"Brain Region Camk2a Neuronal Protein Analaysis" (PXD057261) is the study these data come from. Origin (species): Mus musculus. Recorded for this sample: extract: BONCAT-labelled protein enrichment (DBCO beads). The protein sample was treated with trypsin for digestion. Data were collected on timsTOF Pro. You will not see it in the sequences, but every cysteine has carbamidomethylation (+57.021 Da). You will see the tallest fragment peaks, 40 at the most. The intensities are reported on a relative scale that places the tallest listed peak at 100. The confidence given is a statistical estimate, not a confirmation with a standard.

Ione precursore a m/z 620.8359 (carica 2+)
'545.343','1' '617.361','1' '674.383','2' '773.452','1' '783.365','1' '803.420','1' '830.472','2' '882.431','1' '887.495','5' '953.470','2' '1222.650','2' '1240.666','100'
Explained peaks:
545.343	y5+
674.383	y6+
803.420	y7+
783.365	b7+
882.431	b8+
953.470	b9+
1240.666	prec+
Top candidate: [Glu->pyro-Glu]-EGRLEESVALR, probability 0.30